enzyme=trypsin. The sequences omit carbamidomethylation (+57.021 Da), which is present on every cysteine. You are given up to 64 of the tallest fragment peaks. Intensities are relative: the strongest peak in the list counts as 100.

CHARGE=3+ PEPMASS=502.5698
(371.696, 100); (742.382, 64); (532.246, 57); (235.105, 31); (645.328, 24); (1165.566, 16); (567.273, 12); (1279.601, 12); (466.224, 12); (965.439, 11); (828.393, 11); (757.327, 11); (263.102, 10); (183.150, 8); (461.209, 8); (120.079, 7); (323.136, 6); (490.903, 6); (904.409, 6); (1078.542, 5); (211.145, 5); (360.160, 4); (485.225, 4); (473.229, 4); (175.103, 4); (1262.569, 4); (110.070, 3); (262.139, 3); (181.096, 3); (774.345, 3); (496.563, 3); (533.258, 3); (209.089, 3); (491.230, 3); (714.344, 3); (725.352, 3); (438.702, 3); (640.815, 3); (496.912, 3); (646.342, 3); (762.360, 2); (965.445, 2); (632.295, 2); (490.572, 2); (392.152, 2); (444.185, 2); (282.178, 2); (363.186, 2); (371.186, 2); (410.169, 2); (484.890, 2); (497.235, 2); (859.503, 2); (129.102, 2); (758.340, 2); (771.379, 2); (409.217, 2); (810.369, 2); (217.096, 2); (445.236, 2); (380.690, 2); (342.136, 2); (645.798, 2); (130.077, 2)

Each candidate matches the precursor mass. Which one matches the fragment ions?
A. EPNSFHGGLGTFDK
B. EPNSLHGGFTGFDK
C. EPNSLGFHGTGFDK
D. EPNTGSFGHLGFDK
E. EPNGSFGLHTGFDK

Selected: B, EPNSLHGGFTGFDK.

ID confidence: firm, 99%
Fragment assignments: 110.070 immonium H | 120.079 immonium F | 129.102 y1-H2O | 209.089 b2-H2O | 262.139 y2 | 323.136 b3-H2O | 409.217 y3 | 410.169 b4-H2O | 461.209 b9-H2O 2+ | 466.224 y4 | 496.563 p-H2O 3+ | 496.912 p-NH3 3+ | 567.273 y5 | 714.344 y6 | 771.379 y7 | 774.345 b8-H2O | 810.369 y8-H2O | 828.393 y8 | 965.445 y9 | 1078.542 y10 | 1165.566 y11 | 1262.569 y12-NH3 | 1279.601 y12